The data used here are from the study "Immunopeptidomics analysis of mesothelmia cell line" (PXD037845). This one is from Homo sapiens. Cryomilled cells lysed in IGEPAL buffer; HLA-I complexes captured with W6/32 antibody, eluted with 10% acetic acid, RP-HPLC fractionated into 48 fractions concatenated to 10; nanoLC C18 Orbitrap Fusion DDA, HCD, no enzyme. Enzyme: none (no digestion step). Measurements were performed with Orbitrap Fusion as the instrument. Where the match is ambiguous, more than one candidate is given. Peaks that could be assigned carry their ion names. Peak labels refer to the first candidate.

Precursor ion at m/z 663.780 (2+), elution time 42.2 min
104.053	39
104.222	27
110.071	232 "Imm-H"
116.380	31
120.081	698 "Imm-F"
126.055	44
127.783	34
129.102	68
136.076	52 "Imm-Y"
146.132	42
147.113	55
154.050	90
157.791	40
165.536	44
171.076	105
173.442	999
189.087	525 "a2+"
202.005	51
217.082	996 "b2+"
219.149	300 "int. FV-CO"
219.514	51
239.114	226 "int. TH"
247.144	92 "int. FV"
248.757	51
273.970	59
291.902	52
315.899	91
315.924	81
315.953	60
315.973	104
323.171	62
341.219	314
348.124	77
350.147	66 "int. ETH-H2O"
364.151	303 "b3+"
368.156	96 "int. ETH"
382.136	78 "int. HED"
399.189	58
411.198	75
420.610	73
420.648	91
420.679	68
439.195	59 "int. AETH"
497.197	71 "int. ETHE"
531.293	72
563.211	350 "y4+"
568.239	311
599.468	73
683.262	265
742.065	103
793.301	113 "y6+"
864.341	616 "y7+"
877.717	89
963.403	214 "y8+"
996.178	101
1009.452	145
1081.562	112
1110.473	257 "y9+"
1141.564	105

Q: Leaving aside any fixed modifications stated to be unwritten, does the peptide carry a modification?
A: No, nothing to report.

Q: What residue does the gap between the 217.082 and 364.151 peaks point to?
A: With a residue mass of 147.068, phenylalanine (F) matches the gap of 147.069.

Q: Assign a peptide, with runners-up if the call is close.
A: SEFVAETHEDY (confidence 0.99)

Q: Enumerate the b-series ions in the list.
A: b2 and b3.

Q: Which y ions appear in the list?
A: y4, y6, y7, y8 and y9.

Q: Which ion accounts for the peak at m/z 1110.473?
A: Identity of m/z 1110.473: y9+ - the last 9 residues (FVAETHEDY), charge 1+.

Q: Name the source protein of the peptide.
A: Arf-GAP with SH3 domain, ANK repeat and PH domain-containing protein 2 (ASAP2, O43150), residues 8 to 18.